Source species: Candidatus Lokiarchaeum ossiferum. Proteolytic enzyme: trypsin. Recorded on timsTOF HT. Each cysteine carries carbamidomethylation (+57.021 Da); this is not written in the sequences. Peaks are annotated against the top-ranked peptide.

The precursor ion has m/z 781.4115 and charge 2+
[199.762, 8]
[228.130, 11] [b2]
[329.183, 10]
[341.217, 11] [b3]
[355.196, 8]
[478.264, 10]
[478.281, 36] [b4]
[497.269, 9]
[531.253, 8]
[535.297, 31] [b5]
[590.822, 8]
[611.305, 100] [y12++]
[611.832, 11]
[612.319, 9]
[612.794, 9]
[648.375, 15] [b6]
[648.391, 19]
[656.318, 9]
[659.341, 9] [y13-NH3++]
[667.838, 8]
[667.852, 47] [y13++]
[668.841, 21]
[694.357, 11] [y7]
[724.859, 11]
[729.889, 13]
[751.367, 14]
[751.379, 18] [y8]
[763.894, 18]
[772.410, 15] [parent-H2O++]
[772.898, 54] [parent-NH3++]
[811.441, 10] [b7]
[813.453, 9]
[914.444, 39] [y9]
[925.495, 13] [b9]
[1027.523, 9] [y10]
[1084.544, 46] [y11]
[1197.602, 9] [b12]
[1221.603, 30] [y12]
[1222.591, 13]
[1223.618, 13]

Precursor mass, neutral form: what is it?
That works out to 1560.808 Da: (m/z − 1.00728) × 2.

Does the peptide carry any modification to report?
The answer is no.

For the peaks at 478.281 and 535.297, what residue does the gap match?
Gap: 57.016 | Match: glycine (G) | Residue mass: 57.021

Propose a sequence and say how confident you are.
NLIHGLYGGANSFAK
How sure: 0.99

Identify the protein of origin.
Tubulin-like protein CetZ (NEF87_000709, A0ABY6HLN9), residues 88 to 102.

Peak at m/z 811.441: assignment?
The ion b7 gives the peak at m/z 811.441; it corresponds to the first 7 residues (NLIHGLY), charge 1+.

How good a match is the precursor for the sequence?
Calculated m/z: 781.4097; error: +2.3 ppm.